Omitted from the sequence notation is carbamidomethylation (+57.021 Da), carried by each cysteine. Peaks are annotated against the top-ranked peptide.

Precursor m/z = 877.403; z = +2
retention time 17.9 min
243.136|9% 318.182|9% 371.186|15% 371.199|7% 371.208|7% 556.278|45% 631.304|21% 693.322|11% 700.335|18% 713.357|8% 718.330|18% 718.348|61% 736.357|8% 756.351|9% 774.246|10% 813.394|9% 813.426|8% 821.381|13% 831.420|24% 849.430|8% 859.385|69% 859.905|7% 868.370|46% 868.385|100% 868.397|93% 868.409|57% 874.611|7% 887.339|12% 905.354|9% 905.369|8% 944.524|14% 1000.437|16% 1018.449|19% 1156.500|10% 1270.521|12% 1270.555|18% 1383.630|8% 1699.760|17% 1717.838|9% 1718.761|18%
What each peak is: 318.182 [y3], 693.322 [y6], 821.381 [y7], 1156.500 [y10], 1270.521 [y11], 1383.630 [y12], 756.351 [y13++], 243.136 [b2], 371.186 [b3], 713.357 [b6], 868.397 [p-H2O++]
Putative peptide: LEQINDGYQDM(+15.99)LNGK
Confidence in the match: 99%
Mods: oxidation on M11
Chemical formula: C73H116N20O28S
Matched intensity: 23%
Bonds covered: 8 of 14
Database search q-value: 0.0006
Neutral mass: 1752.791 Da

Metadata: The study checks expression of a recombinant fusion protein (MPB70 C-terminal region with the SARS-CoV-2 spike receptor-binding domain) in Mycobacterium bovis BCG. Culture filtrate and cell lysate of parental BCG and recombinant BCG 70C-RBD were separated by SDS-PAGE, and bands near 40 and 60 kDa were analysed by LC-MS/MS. Experimental condition: organism: Mycobacterium bovis BCG; medium: Sauton medium; extract: SDS-PAGE gel band, in-gel trypsin digest. Protease: trypsin. Analysis was carried out on TripleTOF 5600.